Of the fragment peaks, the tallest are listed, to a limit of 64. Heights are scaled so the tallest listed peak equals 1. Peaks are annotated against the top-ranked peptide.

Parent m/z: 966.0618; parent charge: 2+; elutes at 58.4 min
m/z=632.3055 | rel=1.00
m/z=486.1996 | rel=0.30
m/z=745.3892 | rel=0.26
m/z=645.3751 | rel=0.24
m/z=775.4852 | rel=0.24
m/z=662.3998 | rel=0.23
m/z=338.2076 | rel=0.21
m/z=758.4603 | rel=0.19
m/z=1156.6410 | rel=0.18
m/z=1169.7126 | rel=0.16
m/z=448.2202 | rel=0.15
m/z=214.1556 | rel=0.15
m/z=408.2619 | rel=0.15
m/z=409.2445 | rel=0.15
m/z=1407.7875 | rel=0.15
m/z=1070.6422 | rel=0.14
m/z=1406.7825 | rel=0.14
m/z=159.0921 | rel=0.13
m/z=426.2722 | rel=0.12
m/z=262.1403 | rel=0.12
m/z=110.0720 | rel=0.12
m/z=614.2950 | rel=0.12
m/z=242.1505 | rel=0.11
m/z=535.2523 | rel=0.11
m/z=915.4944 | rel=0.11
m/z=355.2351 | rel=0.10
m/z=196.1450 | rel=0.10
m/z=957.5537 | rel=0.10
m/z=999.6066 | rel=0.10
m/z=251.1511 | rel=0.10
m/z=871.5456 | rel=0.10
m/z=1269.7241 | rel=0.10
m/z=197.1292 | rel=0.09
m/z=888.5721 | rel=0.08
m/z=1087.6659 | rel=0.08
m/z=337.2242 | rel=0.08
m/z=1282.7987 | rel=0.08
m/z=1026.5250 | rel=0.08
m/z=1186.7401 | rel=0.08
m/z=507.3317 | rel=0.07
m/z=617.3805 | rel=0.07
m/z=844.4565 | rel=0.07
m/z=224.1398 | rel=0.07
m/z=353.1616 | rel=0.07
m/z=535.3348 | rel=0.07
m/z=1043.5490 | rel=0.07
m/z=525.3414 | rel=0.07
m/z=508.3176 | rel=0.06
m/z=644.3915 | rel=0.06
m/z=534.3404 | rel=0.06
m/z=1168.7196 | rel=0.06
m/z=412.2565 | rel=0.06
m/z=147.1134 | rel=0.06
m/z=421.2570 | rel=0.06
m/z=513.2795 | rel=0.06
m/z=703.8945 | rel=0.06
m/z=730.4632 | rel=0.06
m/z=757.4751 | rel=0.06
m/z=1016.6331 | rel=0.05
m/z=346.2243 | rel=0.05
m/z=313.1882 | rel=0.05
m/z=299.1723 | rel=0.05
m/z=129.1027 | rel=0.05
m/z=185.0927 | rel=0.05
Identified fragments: y1 +K (147.1134); y2 +D (262.1403); y3 +W (448.2202); y4 +S (535.2523); y5 +P (632.3055); y6 +L (745.3892); y7 +V (844.4565); y8 +A (915.4944); y9 +Q (1043.5490); y10 +L (1156.6410); y11 +L (1269.7241); y12 +H (1406.7825); y12^2 (703.8945); b2 +QI (242.1505); b3 +L (355.2351); b4 +A (426.2722); b5 +V (525.3414); b6 +H (662.3998); b7 +L (775.4852); b8 +L (888.5721); b9 +Q (1016.6331); b10 +A (1087.6659); b11 +V (1186.7401); y1-18 (129.1027); y5-18 (614.2950); y9-17 (1026.5250); y9-18^2 (513.2795); b2-18 (224.1398); b3-18 (337.2242); b3-17 (338.2076); b4-18 (408.2619); b4-17 (409.2445); b5-18 (507.3317); b5-17 (508.3176); b6-18 (644.3915); b6-17 (645.3751); b7-18 (757.4751); b7-17 (758.4603); b8-17 (871.5456); b9-17 (999.6066); b10-17 (1070.6422); b10-18^2 (535.3348); b11-18 (1168.7196); b11-17 (1169.7126); b12-17 (1282.7987); a2 (214.1556); precursor-17^2 (957.5537); int(PS) (185.0927); int(HL) (251.1511); int(QAV) (299.1723); int(LQA) (313.1882); int(LQAV) (412.2565); int(LAVH) (421.2570); int(PSWD) (486.1996); imm. H (110.0720); imm. W (159.0921); y12 iso1 (1407.7875)
Assignment: QILAVHLLQAVLPSWDK
Assignment confidence: 99%
Mods: none
Formula: C91H147N23O23
Calculated monoisotopic mass: 1930.1040 Da
Intensity explained: 94%

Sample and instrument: Source species: Homo sapiens. Digested with trypsin. How were the ions fragmented? By HCD.